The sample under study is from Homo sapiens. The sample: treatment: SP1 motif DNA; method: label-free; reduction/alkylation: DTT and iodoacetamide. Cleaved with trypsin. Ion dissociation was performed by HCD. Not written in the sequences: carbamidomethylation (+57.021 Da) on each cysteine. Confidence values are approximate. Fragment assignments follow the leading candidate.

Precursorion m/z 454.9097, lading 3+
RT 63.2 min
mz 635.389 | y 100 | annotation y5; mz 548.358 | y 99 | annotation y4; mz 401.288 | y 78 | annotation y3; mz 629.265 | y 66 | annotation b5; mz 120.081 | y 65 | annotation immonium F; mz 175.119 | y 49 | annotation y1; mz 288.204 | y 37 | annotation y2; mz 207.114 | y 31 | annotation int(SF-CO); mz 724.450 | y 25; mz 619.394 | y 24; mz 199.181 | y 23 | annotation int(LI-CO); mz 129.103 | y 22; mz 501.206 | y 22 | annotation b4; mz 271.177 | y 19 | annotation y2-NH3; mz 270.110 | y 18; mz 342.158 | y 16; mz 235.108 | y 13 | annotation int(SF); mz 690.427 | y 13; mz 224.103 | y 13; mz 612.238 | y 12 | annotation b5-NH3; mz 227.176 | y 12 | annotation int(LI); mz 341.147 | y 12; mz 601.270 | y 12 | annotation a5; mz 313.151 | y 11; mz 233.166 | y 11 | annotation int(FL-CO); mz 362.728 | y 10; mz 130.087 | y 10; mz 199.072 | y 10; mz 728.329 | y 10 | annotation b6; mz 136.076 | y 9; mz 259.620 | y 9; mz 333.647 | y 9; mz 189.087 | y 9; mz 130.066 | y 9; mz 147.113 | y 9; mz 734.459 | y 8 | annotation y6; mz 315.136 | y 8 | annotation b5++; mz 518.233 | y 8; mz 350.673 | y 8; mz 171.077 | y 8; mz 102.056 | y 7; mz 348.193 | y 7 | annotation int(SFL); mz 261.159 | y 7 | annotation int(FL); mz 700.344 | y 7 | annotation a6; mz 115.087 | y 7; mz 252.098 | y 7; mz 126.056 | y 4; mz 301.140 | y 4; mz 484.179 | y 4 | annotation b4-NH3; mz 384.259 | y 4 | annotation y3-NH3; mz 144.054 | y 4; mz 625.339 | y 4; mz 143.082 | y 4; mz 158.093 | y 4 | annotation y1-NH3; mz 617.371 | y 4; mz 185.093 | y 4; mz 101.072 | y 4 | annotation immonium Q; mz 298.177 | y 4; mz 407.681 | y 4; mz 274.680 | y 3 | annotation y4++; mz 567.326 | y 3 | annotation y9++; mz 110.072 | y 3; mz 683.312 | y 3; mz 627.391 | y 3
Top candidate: NDRDQVSFLIR
Estimated confidence: 99%
Chemical formula: C58H95N19O19 | Error: +1.5 ppm | Share of listed intensity explained: 69% | Bond coverage: 8 of 10 | Protein: ATP-dependent DNA helicase Q5 (RECQL5, O94762) | Protein positions: 366-376 | Species: Homo sapiens | Observed mass: 1361.707 Da | Order not shown by the fragments: N1-D2, R3-D4